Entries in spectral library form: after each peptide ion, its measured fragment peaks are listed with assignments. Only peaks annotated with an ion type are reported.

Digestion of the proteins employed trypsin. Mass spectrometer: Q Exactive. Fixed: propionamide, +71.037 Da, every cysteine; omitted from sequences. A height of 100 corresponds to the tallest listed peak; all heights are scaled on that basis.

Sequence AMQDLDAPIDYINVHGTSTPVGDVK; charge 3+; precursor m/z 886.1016
• 101.072|71 [imm(Q)]
• 110.072|28 [imm(H)]
• 129.102|46 [y1-H2O]
• 136.076|100 [imm(Y)]
• 147.113|38 [y1]
• 175.090|71 [a2]
• 203.085|38 [b2]
• 246.182|66 [y2]
• 300.155|25 [internal-LDA]
• 326.172|60 [internal-PID]
• 331.143|20 [b3]
• 344.146|23 [internal-DLD]
• 357.176|22 [internal-QDL]
• 375.131|22 [internal-MQD]
• 392.182|22 [internal-IDY]
• 418.231|29 [y4]
• 446.170|38 [b4]
• 489.237|27 [internal-PIDY]
• 614.353|61 [y6]
• 793.912|24 [y15++]
• 851.425|23 [y16++]
• 956.501|100 [y18++]
• 960.503|65 [y10]
• 992.013|41 [y19++]
• 1049.532|31 [y20++]
• 1097.559|83 [y11]
• 1196.622|21 [y12]
• 1310.668|41 [y13]
• 1423.735|20 [y14]
Assignment confidence: 0.99